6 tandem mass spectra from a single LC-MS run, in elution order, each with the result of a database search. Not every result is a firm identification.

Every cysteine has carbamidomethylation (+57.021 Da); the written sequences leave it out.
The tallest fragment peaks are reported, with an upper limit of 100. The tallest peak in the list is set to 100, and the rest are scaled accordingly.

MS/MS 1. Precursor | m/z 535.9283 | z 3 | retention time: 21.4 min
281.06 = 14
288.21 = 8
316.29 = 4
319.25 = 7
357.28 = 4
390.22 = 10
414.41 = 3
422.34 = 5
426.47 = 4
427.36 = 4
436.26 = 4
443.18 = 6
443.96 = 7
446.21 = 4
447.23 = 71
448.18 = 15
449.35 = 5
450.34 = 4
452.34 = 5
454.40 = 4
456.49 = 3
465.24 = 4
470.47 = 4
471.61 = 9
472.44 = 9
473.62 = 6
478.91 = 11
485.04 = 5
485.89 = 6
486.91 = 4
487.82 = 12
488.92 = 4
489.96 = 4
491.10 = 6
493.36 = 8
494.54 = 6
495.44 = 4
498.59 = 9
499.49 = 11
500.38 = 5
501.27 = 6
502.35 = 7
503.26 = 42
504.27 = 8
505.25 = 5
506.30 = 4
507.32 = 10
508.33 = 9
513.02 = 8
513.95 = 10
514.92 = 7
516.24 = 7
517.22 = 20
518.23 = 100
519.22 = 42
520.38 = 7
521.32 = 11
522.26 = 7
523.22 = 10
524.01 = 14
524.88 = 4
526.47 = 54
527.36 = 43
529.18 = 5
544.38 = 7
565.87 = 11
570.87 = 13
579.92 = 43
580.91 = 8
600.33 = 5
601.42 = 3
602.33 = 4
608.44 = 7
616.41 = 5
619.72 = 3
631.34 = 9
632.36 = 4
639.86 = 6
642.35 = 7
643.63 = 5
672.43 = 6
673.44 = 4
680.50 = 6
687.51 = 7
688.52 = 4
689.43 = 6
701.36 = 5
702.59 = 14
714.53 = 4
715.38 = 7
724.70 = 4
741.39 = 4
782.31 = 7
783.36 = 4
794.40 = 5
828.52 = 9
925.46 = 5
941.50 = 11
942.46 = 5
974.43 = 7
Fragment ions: y3 +SGR at 319.25, y4 +A at 390.22, y5 +G at 447.23, y6 +A at 518.23, y7 +I at 631.34, b3 +VEK at 357.28, b6 +ADV at 642.35, b9 +DGC at 974.43, b9^2+ at 487.82, b11^2+ +IA at 579.92, b9-H2O^2+ at 478.91, b11-H2O^2+ at 570.87, y5 iso1 at 448.18, y6 iso1 at 519.22, y7 iso1 at 632.36
Assignment: VEKADVDGCIAGASGR picked at isotope +1 [0.99]
Monoisotopic mass: 1603.7624 Da
Measured neutral mass: 1604.763 Da (M+1 peak)

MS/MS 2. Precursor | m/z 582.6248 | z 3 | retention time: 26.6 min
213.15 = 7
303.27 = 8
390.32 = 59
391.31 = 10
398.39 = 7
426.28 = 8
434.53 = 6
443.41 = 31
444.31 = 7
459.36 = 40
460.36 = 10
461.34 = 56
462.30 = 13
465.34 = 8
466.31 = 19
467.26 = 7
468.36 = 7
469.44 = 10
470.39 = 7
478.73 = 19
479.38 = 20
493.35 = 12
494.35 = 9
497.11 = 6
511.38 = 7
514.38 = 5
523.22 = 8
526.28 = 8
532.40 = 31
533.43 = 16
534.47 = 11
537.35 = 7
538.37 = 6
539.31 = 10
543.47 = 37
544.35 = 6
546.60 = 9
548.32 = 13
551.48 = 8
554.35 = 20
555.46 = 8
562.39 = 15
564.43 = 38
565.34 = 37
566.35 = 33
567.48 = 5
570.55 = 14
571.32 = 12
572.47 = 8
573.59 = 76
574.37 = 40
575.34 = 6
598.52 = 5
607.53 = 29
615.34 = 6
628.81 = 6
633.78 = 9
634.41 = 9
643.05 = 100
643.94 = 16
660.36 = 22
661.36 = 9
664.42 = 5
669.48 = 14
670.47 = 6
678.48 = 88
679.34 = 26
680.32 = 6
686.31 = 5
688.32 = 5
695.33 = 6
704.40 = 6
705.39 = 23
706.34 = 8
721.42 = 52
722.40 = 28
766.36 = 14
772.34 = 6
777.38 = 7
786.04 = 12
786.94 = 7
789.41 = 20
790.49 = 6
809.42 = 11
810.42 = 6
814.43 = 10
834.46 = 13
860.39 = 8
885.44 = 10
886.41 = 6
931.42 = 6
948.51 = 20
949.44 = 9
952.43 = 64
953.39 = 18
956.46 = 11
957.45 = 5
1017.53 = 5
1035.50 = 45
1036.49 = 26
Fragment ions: y2 +QR at 303.27, y3 +S at 390.32, y4 +A at 461.34, y5 +A at 532.40, y6 +Q at 660.36, y7 +E at 789.41, y8 +A at 860.39, y9 +A at 931.42, y9^2+ at 466.31, b5 at 615.34, b7 +AQ at 814.43, b8 +A at 885.44, b8^2+ at 443.41, b9 +A at 956.46, b9^2+ at 478.73, b10^2+ +E at 543.47, b11^2+ +Q at 607.53, b12^2+ +A at 643.05, b13^2+ +A at 678.48, b15^2+ +SQ at 786.04, y5-H2O at 514.38, b6-NH3 or b13-H2O^2+ at 669.48, y3 iso1 at 391.31, y4 iso1 at 462.30, y6 iso1 at 661.36, y7 iso1 at 790.49, b8 iso1 at 886.41, b9 iso1 at 957.45
Assignment: SRLEEAQAAEQAASQR picked at isotope +1 [0.99]
Monoisotopic mass: 1743.8500 Da
Measured neutral mass: 1744.853 Da (M+1 peak)

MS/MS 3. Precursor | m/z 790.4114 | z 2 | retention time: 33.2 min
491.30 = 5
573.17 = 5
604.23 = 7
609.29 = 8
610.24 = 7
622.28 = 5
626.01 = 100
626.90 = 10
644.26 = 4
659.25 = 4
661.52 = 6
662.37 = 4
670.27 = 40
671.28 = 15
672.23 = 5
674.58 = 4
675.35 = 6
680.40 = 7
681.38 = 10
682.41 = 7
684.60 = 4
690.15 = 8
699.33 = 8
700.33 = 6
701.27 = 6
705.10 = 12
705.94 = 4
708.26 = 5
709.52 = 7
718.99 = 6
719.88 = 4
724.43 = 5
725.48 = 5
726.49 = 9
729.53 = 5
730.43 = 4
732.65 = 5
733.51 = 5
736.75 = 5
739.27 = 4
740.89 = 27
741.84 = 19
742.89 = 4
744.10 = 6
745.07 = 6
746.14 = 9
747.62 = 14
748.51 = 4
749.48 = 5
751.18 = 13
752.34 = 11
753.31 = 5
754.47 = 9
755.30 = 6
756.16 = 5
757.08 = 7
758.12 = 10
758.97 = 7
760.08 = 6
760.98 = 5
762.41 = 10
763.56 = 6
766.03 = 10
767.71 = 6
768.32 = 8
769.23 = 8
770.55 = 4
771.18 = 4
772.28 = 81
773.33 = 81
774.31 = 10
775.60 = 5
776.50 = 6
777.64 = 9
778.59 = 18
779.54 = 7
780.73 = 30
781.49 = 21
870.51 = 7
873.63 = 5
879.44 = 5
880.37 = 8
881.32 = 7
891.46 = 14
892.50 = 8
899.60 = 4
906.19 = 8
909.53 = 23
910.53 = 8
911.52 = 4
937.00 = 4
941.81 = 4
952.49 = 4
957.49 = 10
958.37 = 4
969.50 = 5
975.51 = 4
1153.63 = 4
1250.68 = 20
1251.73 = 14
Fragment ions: y5 at 573.17, y6 +P at 670.27, y8 +SL at 870.51, y9 +S at 957.49, y11 +PV at 1153.63, y12 +P at 1250.68, y12^2+ at 626.01, y14^2+ +SA at 705.10, b7 at 622.28, b8 +S at 709.52, b10 +SL at 909.53, b10-H2O at 891.46, precursor-H2O^2+ at 780.73, y6 iso1 at 671.28, b10-H2O iso1 at 892.50, b10 iso1 at 910.53, y9 iso1 at 958.37, y12 iso1 at 1251.73
Assignment: VASAPPVSSLPPADDR picked at isotope +1 [0.99]
Monoisotopic mass: 1577.8049 Da
Measured neutral mass: 1578.808 Da (M+1 peak)

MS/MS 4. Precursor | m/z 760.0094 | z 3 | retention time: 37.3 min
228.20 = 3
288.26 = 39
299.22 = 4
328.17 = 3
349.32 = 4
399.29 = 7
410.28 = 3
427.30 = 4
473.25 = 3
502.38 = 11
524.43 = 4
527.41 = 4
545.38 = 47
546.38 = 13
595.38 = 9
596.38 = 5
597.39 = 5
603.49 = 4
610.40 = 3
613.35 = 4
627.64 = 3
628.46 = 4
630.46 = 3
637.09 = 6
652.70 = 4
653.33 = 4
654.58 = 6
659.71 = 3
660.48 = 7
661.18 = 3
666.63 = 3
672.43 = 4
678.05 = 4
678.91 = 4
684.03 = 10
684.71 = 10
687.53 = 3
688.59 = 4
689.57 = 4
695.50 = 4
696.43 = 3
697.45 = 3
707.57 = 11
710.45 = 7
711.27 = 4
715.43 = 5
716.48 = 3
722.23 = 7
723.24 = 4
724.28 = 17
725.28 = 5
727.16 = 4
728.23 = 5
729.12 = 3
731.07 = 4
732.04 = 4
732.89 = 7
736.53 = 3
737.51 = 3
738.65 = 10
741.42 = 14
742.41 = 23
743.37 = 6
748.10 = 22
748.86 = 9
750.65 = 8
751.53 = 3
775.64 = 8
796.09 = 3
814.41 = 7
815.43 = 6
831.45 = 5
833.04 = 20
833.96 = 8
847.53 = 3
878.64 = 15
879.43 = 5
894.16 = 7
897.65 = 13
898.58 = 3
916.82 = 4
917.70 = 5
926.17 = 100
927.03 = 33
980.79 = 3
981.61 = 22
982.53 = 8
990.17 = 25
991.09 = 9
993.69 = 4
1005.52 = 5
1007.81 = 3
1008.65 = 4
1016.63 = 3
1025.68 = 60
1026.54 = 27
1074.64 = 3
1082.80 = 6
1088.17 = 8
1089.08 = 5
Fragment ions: y2 +LR at 288.26, y6 at 610.40, y7 +S at 697.45, y15^2+ at 833.04, y16^2+ +E at 897.65, y17^2+ +G at 926.17, y18^2+ +Q at 990.17, y19^2+ +A at 1025.68, y19^3+ at 684.03, b2 +LN at 228.20, b3 +A at 299.22, b4 +Q at 427.30, b6 +GE at 613.35, b7 +D at 728.23, b7 iso1 at 729.12
Assignment: LNAQGEDCALMM(ox)ETSGHGALR picked at isotope +1 [0.75]; else LNAQGEDCALM(ox)METSGHGALR picked at isotope +1 [0.25]
Too few site-determining ions to place the modification firmly.
Measured neutral mass: 2277.006 Da (M+1 peak)

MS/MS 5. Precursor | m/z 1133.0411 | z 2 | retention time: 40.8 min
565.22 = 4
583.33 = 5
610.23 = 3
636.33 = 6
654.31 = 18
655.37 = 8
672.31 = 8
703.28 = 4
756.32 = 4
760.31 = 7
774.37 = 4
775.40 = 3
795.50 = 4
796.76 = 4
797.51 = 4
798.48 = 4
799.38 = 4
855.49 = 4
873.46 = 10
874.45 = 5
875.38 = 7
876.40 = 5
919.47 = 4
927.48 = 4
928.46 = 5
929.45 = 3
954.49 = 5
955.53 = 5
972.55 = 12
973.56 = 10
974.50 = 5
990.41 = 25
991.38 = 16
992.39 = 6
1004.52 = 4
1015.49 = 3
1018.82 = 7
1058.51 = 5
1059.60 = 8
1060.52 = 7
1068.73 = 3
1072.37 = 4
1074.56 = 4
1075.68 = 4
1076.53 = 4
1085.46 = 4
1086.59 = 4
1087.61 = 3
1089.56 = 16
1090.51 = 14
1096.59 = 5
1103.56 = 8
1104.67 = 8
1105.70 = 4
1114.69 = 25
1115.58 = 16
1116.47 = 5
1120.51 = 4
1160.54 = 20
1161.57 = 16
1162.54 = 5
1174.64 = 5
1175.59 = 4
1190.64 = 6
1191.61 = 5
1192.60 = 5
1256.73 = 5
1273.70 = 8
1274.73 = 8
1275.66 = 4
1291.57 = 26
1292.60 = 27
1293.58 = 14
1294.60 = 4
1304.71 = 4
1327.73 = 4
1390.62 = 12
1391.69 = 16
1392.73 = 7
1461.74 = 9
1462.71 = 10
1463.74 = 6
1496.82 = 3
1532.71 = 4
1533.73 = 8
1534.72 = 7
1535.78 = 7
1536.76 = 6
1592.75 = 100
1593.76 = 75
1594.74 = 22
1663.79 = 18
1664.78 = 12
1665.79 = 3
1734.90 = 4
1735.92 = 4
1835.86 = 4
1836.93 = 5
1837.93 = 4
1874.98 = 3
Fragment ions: y9 at 703.28, y10 +G at 760.31, y11 +D at 875.38, y12 +D at 990.41, y13 +V at 1089.56, y14 +A at 1160.54, y15 +M at 1291.57, y16 +V at 1390.62, y17 +A at 1461.74, b10 at 873.46, b11 +V at 972.55, b12 +M at 1103.56, b13 +A at 1174.64, b14 +V at 1273.70, b10-H2O at 855.49, b11-H2O at 954.49, b12-H2O at 1085.46, a9 at 774.37, b10 iso1 at 874.45, y11 iso1 at 876.40, y12 iso1 at 991.38, y14 iso1 at 1161.57, b13 iso1 at 1175.59, b14 iso1 at 1274.73, y17 iso1 at 1462.71
Assignment: VVATDSSAAAVMAVDDGGGGAAGGEK picked at isotope +2 [0.90]
Monoisotopic mass: 2262.0434 Da
Measured neutral mass: 2264.068 Da (M+2 peak)

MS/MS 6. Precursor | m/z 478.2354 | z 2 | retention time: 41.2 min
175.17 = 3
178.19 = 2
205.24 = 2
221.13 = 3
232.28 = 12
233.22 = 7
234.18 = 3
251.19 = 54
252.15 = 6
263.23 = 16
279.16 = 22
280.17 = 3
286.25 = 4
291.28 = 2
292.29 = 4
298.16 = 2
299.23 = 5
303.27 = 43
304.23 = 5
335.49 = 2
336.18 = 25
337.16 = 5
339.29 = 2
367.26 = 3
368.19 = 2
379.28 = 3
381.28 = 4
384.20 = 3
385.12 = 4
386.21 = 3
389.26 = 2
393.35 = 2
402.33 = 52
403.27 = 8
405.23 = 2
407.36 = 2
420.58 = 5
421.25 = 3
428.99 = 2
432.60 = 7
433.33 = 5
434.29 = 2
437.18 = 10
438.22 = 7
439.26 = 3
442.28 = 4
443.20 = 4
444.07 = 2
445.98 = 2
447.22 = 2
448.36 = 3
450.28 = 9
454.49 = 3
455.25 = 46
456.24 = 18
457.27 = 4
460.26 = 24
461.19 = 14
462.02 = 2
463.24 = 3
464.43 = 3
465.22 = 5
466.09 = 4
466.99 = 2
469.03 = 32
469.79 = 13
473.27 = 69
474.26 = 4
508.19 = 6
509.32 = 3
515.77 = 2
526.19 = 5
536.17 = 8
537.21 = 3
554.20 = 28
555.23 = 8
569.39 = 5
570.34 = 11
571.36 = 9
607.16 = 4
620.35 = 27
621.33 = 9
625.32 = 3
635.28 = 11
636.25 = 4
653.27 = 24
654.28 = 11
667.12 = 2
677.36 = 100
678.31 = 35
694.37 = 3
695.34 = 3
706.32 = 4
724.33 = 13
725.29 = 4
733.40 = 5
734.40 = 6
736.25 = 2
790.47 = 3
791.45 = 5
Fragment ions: y1 +R at 175.17, y2 +G at 232.28, y3 +A at 303.27, y4 +V at 402.33, y5 +A at 473.27, y6 +F at 620.35, y7 +G at 677.36, b2 +N(deam)Y at 279.16, b3 +G at 336.18, b5 +FA at 554.20, b6 +V at 653.27, b7 +A at 724.33, b4-H2O at 465.22, b5-H2O at 536.17, b6-H2O at 635.28, b7-H2O at 706.32, a2 at 251.19, precursor-H2O^2+ at 469.03, y4 iso1 at 403.27, y5 iso1 at 474.26, b5 iso1 at 555.23, y6 iso1 at 621.33, b6 iso1 at 654.28, y7 iso1 at 678.31, b7 iso1 at 725.29
Assignment: N(deam)YGFAVAGR [0.98]
Monoisotopic mass: 954.4559 Da
Measured neutral mass: 954.456 Da

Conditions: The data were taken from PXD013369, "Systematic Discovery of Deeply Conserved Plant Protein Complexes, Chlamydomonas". The sample analysed here came from Chlamydomonas reinhardtii. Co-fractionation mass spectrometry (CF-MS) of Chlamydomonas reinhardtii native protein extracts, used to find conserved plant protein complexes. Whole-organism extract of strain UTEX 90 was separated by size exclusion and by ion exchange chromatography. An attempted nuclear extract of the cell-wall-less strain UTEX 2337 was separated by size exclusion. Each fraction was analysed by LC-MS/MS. Sample conditions: run type: fraction series; material: whole cells; fraction: 50. The proteins were cleaved with trypsin. These are CID spectra. MS2 resolution: low (0.5 m/z tolerance).